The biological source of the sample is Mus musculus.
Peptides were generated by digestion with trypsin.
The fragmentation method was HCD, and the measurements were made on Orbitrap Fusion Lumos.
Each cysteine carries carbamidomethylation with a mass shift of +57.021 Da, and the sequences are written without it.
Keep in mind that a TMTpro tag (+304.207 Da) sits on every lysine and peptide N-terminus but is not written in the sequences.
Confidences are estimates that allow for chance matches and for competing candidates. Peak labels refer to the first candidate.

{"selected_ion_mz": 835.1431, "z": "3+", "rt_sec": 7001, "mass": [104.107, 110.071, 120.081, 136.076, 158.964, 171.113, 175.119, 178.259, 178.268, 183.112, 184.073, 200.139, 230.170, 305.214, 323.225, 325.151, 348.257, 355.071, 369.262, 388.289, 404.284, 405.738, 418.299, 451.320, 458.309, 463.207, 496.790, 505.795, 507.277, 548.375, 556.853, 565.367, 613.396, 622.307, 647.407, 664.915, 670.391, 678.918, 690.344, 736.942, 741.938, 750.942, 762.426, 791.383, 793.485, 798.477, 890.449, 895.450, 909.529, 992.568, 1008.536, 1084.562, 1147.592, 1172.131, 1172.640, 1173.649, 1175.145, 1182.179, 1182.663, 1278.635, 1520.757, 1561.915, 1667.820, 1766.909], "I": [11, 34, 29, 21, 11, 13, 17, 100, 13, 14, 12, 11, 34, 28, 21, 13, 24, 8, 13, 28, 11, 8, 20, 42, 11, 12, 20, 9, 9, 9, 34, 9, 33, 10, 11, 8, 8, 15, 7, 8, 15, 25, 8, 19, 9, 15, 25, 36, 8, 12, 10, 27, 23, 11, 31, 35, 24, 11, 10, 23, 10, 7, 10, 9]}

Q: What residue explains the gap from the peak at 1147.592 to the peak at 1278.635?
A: The residue matching the gap of 131.043 is methionine (M), residue mass 131.040.

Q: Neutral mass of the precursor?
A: 2502.407 Da; that is (m/z − 1.00728) times 3.

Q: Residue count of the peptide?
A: Residues: 17.

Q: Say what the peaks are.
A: 175.119 y1 +R, 463.207 y4 +ACG, 690.344 y6 +QV, 791.383 y7 +T, 890.449 y8 +V, 1147.592 y11 +GSI, 1278.635 y12 +M, 1520.757 y14 +EL, 1667.820 y15 +F, 1766.909 y16 +V, 369.262 b1++ +K, 556.853 b4++ +VFE, 613.396 b5++ +L, 678.918 b6++ +M, 750.942 b8++ +GS, 670.391 b6-NH3++, 741.938 b8-H2O++, 798.477 b9-H2O++, 120.081 immonium F, 305.214 cleaved tag

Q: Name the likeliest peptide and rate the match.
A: KVFELMGSIVTQVACGR
Match confidence: secure, 99%
Other contenders: nothing close

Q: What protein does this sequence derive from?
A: Probable E3 ubiquitin-protein ligase HERC4 (Herc4, Q6PAV2), residues 287 to 303.

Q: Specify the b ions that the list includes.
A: b1, b4, b5, b6 and b8.

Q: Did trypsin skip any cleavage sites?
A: 1 skipped, after K1.

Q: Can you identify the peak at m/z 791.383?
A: For m/z 791.383, the assignment is y7: the last 7 residues (TQVACGR), charge 1+.